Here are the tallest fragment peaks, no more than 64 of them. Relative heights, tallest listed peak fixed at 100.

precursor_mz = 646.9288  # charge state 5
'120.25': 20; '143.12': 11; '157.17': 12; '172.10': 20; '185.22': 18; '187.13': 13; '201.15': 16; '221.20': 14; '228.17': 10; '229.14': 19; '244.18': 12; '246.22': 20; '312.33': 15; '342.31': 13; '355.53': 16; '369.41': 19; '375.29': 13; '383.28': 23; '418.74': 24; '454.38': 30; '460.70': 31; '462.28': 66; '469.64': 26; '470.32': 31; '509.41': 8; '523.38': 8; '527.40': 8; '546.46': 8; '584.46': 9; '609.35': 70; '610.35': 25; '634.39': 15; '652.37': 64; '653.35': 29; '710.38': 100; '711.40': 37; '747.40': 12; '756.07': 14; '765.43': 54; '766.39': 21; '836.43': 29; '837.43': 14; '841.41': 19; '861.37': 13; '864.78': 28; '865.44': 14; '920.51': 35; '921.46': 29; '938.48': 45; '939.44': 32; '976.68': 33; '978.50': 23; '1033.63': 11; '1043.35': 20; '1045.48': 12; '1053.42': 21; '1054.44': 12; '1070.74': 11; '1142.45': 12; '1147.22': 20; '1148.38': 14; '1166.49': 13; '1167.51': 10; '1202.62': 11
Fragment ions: y(2) +AR 246.22 | y(3) +E 375.29 | y(4) +S 462.28 | y(5) +F 609.35 | y(6) +T 710.38 | y(7) +M 841.41 | y(8) +P 938.48 | y(9) +D 1053.42 | y(9)++ 527.40 | y(10) +L 1166.49 | y(18)++ 1070.74 | b(6) 523.38 | b(7) +E 652.37 | b(8) +L 765.43 | b(8)++ 383.28 | b(9) +A 836.43 | b(9)++ 418.74 | b(10)++ +A 454.38 | b(11) +A 978.50 | b(12)++ +L 546.46 | b(19)++ 976.68 | b(22)++ +ILD 1147.22 | y(1)-H2O 157.17 | y(2)-H2O 228.17 | y(2)-NH3 229.14 | b(7)-H2O 634.39 | b(8)-H2O 747.40 | imm(F) 120.25 | y(5) 13C 610.35 | b(7) 13C 653.35 | y(6) 13C 711.40 | b(8) 13C 766.39 | b(9) 13C 837.43 | y(8) 13C 939.44 | y(9) 13C 1054.44 | y(10) 13C 1167.51
Sequence: GHTGIGELAAALNEFDNKIILDPMTFSEAR
Certainty: 0.99
Formula: C142H224N38O46S; Theoretical neutral mass: 3229.6078 Da; Precursor error: -0.0 ppm; Intensity explained: 67%; Bonds covered: 17 of 29; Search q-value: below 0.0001; Species: Mus musculus; Observed mass: 3229.608 Da; Order not fixed by the main ion series: G1-G6, N13-I19, A29-R30

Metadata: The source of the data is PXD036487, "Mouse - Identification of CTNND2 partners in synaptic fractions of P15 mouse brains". Sample source (organism): Mus musculus. The study seeks binding partners of the synaptic protein CTNND2 (delta-catenin) in developing synapses. Synaptic membrane fractions from postnatal day 15 mouse brains were immunoprecipitated with an anti-CTNND2 antibody or control rabbit IgG, and the bound proteins were identified by LC-MS/MS. Conditions of this sample: strain: Swiss; material: brain synaptic membrane fraction; time: postnatal day 15. Proteins were subjected to digestion with trypsin. Data were collected with HCD fragmentation on Orbitrap Fusion. Expect fragment mass errors of up to 0.5 m/z.